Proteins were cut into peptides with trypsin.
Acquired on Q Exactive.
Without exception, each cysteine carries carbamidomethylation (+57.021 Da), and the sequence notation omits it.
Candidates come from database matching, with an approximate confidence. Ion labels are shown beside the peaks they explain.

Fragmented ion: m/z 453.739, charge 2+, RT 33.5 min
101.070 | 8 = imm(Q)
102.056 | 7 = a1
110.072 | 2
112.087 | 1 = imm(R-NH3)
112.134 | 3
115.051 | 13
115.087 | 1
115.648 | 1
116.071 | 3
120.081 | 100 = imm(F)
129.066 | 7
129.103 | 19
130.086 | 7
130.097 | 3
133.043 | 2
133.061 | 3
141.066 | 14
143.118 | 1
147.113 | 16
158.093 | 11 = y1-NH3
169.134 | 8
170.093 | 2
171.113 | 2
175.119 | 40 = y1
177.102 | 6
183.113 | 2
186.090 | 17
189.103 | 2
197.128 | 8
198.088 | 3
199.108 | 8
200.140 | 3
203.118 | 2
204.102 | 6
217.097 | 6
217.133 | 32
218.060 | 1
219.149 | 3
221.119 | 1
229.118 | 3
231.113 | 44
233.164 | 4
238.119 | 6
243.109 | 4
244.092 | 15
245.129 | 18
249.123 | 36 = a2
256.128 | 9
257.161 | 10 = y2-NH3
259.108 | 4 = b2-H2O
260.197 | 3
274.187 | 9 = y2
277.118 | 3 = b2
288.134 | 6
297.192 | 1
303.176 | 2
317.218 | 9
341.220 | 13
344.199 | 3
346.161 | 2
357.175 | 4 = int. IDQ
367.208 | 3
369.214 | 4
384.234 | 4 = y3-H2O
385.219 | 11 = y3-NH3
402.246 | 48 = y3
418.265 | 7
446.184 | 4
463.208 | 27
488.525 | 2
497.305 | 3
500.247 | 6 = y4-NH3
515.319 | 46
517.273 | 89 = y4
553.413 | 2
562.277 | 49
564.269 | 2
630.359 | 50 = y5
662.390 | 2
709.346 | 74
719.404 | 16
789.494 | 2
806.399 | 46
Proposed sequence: EFIDQVR
Posterior probability: 99%
Calculated mass: 905.4607 Da
Matched intensity: 41%
Residues the ladder does not order: E1-F2
Looks chimeric with: GGAGFPTGLK (2+, m/z 452.75): b2 = 115.051 | y1 = 147.113 | b4 = 243.109 | y2 = 260.197 | y3 = 317.218 | y4 = 418.265 | y5 = 515.319 | y6 = 662.390 | y7 = 719.404